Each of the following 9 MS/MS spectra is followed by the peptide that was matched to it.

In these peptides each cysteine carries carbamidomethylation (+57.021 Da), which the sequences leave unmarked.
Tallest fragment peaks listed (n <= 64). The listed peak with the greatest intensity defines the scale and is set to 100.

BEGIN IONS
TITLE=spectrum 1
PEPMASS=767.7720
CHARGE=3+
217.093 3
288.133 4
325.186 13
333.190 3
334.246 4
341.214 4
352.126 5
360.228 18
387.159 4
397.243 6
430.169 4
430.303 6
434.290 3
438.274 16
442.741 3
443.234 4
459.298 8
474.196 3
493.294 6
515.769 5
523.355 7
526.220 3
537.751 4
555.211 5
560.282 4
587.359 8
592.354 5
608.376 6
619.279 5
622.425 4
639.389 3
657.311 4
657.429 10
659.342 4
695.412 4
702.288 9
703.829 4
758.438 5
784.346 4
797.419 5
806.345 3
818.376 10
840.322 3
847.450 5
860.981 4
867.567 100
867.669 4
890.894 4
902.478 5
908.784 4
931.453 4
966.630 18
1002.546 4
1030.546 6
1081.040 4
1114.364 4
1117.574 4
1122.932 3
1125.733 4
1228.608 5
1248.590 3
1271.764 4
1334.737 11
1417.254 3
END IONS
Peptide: VIFVQGGGSGQFSAVPLNLIGLK
Match confidence: 90%
Cleavages seen: 9 of 22
Labelled peaks: 867.567: y8, 360.228: b3, 966.630: y9, 438.274: internal-PLNL, 325.186: internal-PLN, 657.429: y6, 587.359: b5, 459.298: b4, 430.303: y4, 608.376: internal-PLNLIG, 1030.546: b11, 902.478: b10, 1271.764: y12, 434.290: y8^2+

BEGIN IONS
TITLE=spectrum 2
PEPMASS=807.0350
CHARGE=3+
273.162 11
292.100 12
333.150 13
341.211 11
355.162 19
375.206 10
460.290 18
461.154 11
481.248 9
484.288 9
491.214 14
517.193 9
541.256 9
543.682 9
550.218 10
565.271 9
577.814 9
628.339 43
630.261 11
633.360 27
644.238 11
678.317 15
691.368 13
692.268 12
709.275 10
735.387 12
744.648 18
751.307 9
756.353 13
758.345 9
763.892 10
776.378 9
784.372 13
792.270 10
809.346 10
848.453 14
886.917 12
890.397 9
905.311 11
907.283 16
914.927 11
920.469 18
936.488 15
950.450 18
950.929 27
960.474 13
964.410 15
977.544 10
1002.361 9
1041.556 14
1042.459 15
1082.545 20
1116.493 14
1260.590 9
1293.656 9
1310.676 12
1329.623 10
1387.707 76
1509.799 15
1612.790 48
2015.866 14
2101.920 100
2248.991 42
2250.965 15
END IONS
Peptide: GLFSDEEDSEDLFSSQSSSKPK
Match confidence: 90%
Cleavages seen: 6 of 21
Labelled peaks: 2101.920: y19, 2248.991: y20, 633.360: y6, 1082.545: y10, 1042.459: y19-H2O^2+, 1116.493: y20-NH3^2+, 848.453: y8, 1310.676: y12, 461.154: internal-SDEE

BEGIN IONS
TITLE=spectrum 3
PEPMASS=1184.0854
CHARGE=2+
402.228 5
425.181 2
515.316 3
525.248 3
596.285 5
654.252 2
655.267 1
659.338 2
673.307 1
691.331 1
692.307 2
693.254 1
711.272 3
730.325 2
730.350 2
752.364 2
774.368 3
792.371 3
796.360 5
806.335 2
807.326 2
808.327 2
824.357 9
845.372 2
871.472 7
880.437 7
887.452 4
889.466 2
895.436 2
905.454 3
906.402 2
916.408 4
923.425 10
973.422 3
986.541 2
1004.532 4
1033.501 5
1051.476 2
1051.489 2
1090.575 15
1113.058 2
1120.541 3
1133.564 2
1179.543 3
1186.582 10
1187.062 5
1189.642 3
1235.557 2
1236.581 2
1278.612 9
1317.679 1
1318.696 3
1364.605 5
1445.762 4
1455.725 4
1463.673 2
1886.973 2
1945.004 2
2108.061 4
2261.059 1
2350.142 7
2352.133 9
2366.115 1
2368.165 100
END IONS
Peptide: NFYGGNGIVGAQVPLGAGVAFACK
Match confidence: 90%
Cleavages seen: 9 of 23
Labelled peaks: 1090.575: y11, 880.437: y9, 596.285: y5, 1445.762: y15, 1189.642: y12, 525.248: y4, 425.181: b3, 806.335: b8-NH3, 752.364: y7, 693.254: b7-NH3, 1317.679: y13

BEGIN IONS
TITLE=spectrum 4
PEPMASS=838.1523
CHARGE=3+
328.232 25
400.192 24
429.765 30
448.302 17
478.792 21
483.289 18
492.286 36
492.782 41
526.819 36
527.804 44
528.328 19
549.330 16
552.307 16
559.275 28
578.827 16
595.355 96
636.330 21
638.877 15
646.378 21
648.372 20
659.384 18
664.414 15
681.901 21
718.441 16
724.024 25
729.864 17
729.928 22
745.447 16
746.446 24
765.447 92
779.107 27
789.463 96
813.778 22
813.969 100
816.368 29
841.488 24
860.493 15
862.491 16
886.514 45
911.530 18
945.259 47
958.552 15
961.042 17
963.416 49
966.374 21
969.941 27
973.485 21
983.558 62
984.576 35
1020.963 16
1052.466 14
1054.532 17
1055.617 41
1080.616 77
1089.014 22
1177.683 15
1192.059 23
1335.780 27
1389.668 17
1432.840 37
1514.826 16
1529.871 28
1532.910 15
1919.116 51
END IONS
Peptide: KAGVPAAPPPPPPPLAPPLIMENLK
Match confidence: 90%
Cleavages seen: 8 of 24
Labelled peaks: 813.969: y15^2+, 595.355: b7, 789.463: b9, 765.447: y14^2+, 1080.616: b12, 983.558: b11, 886.514: b10, 527.804: y9^2+, 1432.840: y13, 492.286: b11^2+, 1529.871: y14, 1335.780: y12, 729.928: b16^2+, 483.289: b11-H2O^2+, 659.384: y12-H2O^2+, 862.491: y16^2+, 1177.683: b13, 860.493: y7

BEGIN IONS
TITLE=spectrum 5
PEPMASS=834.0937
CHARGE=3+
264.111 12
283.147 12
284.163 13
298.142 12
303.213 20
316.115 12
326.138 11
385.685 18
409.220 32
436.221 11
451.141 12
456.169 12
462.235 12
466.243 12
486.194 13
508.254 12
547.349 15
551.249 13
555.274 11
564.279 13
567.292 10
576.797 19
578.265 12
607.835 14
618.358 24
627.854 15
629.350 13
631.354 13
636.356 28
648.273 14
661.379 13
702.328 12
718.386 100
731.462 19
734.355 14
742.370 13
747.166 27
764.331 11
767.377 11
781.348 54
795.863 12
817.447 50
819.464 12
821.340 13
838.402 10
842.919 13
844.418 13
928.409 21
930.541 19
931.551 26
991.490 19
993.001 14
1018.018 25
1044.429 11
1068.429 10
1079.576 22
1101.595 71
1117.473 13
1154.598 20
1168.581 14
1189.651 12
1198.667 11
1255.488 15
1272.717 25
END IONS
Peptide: GHSLAGEEFMGLGLGNLVSGGVDKR
Match confidence: 90%
Cleavages seen: 11 of 24
Labelled peaks: 718.386: y7, 1101.595: y11, 781.348: b8, 817.447: y8, 409.220: internal-HSLA, 636.356: y13^2+, 1018.018: y20^2+, 928.409: b9, 303.213: y2, 930.541: y9, 627.854: y13-NH3^2+, 607.835: y12^2+, 631.354: y6, 466.243: b5, 264.111: b3-H2O, 316.115: internal-GEE

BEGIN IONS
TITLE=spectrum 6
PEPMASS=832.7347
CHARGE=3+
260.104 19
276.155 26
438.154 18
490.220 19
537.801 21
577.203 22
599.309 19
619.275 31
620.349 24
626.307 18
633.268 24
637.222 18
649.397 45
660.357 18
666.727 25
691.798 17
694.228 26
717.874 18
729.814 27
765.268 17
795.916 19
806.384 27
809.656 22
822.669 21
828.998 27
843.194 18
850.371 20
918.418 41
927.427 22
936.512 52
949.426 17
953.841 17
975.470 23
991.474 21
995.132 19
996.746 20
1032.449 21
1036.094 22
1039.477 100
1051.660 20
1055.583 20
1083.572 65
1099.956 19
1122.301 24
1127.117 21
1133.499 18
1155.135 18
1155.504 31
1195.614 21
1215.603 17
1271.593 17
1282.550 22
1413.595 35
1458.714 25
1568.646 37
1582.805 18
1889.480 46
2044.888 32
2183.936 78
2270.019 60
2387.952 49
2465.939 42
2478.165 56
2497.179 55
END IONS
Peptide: ILAHLTGTEFMQDPDEEFM[+15.9949]KK
Match confidence: 90%
Cleavages seen: 6 of 20
Labelled peaks: 1039.477: y8, 1083.572: b10, 2270.019: y19, 936.512: b9, 649.397: b6, 1413.595: y11, 2044.888: y17-NH3, 633.268: y10-NH3^2+, 975.470: y8-CH4SO, 1282.550: y10, 1055.583: a10, 765.268: internal-PDEEFM[+15.9949]

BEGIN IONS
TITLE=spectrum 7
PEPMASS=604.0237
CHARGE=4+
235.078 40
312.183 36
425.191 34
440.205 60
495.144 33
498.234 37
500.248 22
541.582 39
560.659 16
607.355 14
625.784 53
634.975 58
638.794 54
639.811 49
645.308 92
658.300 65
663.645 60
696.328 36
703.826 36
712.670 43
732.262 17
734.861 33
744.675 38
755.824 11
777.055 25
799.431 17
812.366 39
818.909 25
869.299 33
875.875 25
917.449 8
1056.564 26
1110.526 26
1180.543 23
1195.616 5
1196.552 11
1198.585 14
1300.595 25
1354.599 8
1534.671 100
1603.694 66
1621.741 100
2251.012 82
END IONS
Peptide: YDFSHEILRDEESFFGEHR
Match confidence: 90%
Cleavages seen: 7 of 18
Labelled peaks: 1534.671: b12, 1621.741: b13, 645.308: y5, 1603.694: b13-H2O, 658.300: b16^3+, 440.205: y7^2+, 638.794: b10^2+, 498.234: y4, 312.183: y2, 875.875: b14-H2O^2+

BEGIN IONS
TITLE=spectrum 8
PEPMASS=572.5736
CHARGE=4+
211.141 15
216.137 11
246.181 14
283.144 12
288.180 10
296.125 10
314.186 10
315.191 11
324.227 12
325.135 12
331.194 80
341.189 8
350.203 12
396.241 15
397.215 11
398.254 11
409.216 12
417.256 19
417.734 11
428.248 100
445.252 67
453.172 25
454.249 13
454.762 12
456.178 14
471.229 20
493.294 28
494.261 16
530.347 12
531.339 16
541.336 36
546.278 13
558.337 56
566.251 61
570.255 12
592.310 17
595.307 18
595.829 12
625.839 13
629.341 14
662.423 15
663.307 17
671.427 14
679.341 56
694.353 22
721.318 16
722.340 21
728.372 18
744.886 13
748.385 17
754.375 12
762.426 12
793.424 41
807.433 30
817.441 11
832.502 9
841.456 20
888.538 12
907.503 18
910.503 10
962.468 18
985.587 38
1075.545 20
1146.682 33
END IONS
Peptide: VKLEGHELPADLPPHLIPPSK
Match confidence: 90%
Cleavages seen: 9 of 20
Labelled peaks: 428.248: y4, 331.194: y3, 558.337: internal-PPHLI, 793.424: b7, 985.587: y9, 541.336: y5, 493.294: y9^2+, 453.172: internal-EGHE, 595.307: b11^2+, 494.261: internal-PADLP, 211.141: b2-NH3, 396.241: y7^2+, 888.538: y8, 324.227: b3-NH3, 817.441: b15^2+, 216.137: y2-H2O, 397.215: b7^2+

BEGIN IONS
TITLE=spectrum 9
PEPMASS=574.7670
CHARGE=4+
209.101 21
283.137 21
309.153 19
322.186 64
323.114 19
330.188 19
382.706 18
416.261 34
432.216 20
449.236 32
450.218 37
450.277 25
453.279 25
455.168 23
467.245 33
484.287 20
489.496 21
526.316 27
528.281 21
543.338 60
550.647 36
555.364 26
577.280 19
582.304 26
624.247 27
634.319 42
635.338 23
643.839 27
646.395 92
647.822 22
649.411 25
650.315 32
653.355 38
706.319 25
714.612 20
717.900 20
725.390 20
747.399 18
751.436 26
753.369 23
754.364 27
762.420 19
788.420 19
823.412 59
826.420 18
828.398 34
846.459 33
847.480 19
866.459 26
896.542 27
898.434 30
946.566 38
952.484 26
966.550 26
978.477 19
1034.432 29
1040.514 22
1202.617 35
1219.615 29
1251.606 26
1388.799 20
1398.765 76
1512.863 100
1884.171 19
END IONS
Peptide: FDMYSKICVNGDDAHPLWK
Match confidence: 90%
Cleavages seen: 5 of 18
Labelled peaks: 543.338: y4, 754.364: y13-NH3^2+, 526.316: y4-NH3, 866.459: y7, 751.436: y6, 1251.606: y11, 706.319: y12^2+

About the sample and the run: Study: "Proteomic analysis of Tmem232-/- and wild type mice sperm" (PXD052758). In terms of species, the sample is from Mus musculus. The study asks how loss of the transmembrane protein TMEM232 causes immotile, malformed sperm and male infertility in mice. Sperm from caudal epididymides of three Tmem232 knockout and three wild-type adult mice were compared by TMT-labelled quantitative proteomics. The peptides come from proteins digested with trypsin. Instrument = timsTOF Pro. Processing: isotope clusters collapsed and converted to charge 1; other peaks left as measured.